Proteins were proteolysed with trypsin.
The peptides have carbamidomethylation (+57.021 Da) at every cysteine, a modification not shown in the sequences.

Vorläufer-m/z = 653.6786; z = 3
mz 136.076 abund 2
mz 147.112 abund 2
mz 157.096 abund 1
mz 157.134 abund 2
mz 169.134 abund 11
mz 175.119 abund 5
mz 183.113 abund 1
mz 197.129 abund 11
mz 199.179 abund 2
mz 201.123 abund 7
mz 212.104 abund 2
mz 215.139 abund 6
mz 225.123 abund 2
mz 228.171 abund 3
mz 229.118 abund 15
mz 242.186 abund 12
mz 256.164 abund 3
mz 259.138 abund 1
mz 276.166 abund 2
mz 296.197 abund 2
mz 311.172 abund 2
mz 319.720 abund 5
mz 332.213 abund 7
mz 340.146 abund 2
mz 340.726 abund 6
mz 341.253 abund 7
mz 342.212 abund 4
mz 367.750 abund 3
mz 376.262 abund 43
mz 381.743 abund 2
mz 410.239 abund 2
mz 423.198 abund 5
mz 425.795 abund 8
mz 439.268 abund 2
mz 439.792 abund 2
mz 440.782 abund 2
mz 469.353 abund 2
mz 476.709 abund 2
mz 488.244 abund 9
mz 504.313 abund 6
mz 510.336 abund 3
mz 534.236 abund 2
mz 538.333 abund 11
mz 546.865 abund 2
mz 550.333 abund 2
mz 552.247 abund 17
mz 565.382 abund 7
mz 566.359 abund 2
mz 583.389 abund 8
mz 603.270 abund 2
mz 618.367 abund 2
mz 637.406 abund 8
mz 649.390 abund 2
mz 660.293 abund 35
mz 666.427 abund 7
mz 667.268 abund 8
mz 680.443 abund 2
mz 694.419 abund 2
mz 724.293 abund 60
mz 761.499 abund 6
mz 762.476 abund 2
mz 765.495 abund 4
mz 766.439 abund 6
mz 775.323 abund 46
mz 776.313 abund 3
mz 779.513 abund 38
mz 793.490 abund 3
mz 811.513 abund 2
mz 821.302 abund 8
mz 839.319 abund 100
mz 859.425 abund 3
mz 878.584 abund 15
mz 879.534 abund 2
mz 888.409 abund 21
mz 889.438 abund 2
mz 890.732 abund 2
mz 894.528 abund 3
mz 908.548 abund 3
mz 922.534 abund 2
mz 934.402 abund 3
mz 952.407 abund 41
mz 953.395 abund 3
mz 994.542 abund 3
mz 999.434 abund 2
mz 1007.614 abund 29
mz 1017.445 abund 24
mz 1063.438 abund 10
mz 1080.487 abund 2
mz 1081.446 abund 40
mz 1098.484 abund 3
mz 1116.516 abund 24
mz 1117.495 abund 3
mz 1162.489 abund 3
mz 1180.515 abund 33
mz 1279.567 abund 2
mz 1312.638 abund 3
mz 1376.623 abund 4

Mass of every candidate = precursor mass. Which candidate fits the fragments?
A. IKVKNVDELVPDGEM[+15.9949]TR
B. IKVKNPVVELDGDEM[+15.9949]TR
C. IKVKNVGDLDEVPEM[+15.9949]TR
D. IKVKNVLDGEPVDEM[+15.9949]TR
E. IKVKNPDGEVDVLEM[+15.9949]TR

B
The number of matched b and y ions is 13 for A, 27 for B, 11 for C, 12 for D and 14 for E.

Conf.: firm
Labelled peaks:
mz,ion
175.12,y1+
276.17,y2+
423.20,y3+
212.10,y3++
552.25,y4+
667.27,y5+
724.29,y6+
839.32,y7+
952.41,y8+
476.71,y8++
1081.45,y9+
1180.52,y10+
1279.57,y11+
1376.62,y12+
859.43,y15++
242.19,b2+
341.25,b3+
469.35,b4+
583.39,b5+
680.44,b6+
340.73,b6++
779.51,b7+
878.58,b8+
439.79,b8++
1007.61,b9+
504.31,b9++
618.37,b11++
259.14,y2-NH3+
488.24,y4-CH4SO+
534.24,y4-H2O+
603.27,y5-CH4SO+
660.29,y6-CH4SO+
775.32,y7-CH4SO+
821.30,y7-H2O+
888.41,y8-CH4SO+
934.40,y8-H2O+
1017.45,y9-CH4SO+
1063.44,y9-H2O+
1116.52,y10-CH4SO+
1162.49,y10-H2O+
1312.64,y12-CH4SO+
565.38,b5-H2O+
566.36,b5-NH3+
332.21,b6-NH3++
761.50,b7-H2O+
762.48,b7-NH3+
381.74,b7-NH3++
169.13,int(PV-CO)
197.13,int(PV)
201.12,int(VE-CO)
228.17,int(KV)
229.12,int(VE)
296.20,int(PVV)
311.17,int(NPV)
342.21,int(VKN)
410.24,int(NPVV)
439.27,int(VKNP)